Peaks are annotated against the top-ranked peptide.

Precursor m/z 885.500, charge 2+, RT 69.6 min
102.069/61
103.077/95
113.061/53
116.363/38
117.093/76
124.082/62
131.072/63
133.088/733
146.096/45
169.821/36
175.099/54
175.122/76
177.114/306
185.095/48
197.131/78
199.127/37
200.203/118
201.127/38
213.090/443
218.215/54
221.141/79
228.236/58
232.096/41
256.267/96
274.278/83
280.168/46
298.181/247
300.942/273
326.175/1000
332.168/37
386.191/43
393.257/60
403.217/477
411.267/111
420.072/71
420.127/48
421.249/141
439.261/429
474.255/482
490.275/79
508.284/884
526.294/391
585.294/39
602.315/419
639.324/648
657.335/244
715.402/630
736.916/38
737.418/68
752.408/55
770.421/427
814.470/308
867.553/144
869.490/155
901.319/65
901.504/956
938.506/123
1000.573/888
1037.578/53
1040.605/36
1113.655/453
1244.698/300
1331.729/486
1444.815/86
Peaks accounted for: y1 (175.122); a2 (185.095); LS internal (201.127); b2 (213.090); a3 (298.181); b3 (326.175); LSM internal (332.168); y3-NH3 (386.191); y3 (403.217); a4 (411.267); b4-H2O (421.249); b4 (439.261); y4 (474.255); b5-H2O (508.284); b5 (526.294); y5-NH3 (585.294); y5 (602.315); b6-H2O (639.324); b6 (657.335); y6 (715.402); b7-H2O (752.408); b7 (770.421); y7 (814.470); b8 (869.490); y8 (901.504); b9-H2O (938.506); y9 (1000.573); b10-H2O (1037.578); y10 (1113.655); y11 (1244.698); y12 (1331.729); y13 (1444.815)
Candidates:
#1 (+26)-EGLLSMLVSVLQAPMR - 90%
Modified residues: an acetaldehyde adduct on the N-terminus
Calculated mass: 1768.9579 Da
Explained intensity: 78%
Backbone bonds with an ion: 13 of 15
Taxon: Brochothrix thermosphacta
Observed mass: 1768.985 Da
Stretches of unproven order: E1-G2, P14-M15

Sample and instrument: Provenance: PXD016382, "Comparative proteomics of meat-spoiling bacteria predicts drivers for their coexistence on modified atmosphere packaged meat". The peptides come from proteins digested with trypsin. The mass spectrometer used was Q Exactive HF-X, with HCD as the fragmentation method.